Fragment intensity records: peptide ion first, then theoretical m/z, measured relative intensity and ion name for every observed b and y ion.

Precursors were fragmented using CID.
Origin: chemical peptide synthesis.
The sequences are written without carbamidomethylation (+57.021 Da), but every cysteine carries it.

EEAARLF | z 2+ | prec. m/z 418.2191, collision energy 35
166.086 999 y_1
253.658 46 y_4++
259.092 70 b_2
279.170 256 y_2
289.176 139 y_5++
330.130 23 b_3
335.680 221 b_6++
401.167 418 b_4
435.271 569 y_3
506.309 197 y_4
557.268 23 b_5
577.346 197 y_5
670.352 430 b_6
706.388 23 y_6

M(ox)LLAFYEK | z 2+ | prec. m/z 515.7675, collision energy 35
261.127 360 b_2
276.155 20 y_2
374.211 400 b_3
385.708 10 y_6++
439.219 130 y_3
445.248 80 b_4
586.287 200 y_4
592.316 40 b_5
657.324 789 y_5
755.380 20 b_6
770.408 999 y_6
883.492 60 y_7
884.422 70 b_7

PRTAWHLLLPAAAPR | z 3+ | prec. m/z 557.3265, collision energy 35
291.672 120 y_6++
343.209 10 y_3
348.214 20 y_7++
375.196 170 b_6++
414.246 50 y_4
431.738 270 b_7++
485.283 40 y_5
488.280 410 b_8++
529.827 30 y_10++
544.822 999 b_9++
582.336 799 y_6
593.348 20 b_10++
612.325 20 b_5
628.867 30 b_11++
658.385 20 y_12++
664.385 20 b_12++
695.420 160 y_7
699.904 10 b_13++
749.384 40 b_6
786.960 20 y_14++
808.504 110 y_8
921.588 20 y_9
975.552 10 b_8
1088.636 50 b_9

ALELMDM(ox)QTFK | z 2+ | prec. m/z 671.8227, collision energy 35
294.181 160 y_2
314.171 310 b_3
395.229 180 y_3
427.255 330 b_4
458.699 70 y_7++
515.241 90 y_8++
523.287 170 y_4
558.296 380 b_5
579.762 519 y_9++
636.304 70 y_10++
785.350 999 y_6
820.358 120 b_7
916.390 929 y_7
948.417 170 b_8
1029.474 719 y_8
1049.464 210 b_9
1158.517 210 y_9
1196.533 200 b_10

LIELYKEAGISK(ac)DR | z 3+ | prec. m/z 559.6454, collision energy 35
227.175 90 b_2
274.145 50 y_4++
290.146 20 y_2
330.687 20 y_5++
356.218 40 b_3
359.198 20 y_6++
394.717 20 y_7++
445.255 20 b_7++
460.251 70 y_3
469.302 30 b_4
480.774 40 b_8++
509.284 30 b_9++
523.285 30 y_9++
547.283 230 y_4
604.817 90 y_10++
609.342 50 b_11++
632.365 40 b_5
660.367 30 y_5
661.359 140 y_11++
694.395 20 b_12++
717.389 80 y_6
725.880 999 y_12++
782.422 40 y_13++
889.503 20 b_7
960.540 20 b_8
1017.562 60 b_9
1130.646 10 b_10

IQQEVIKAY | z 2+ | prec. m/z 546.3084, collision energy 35
182.081 180 y_1
242.150 410 b_2
253.118 240 y_2
370.208 110 b_3
381.213 589 y_3
420.253 60 b_7++
425.737 60 y_7++
455.771 539 b_8++
489.766 120 y_8++
494.297 250 y_4
499.251 100 b_4
593.366 150 y_5
598.320 260 b_5
711.404 609 b_6
722.408 210 y_6
839.499 290 b_7
850.467 999 y_7
910.536 370 b_8
978.525 30 y_8

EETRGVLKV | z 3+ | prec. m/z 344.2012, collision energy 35
118.086 30 y_1
229.670 30 y_4++
246.181 30 y_2
258.624 20 b_4++
259.092 10 b_2
336.669 240 b_6++
359.265 999 y_3
360.140 190 b_3
386.756 70 y_7++
457.259 20 b_8++
458.334 50 y_4
515.355 150 y_5
516.241 50 b_4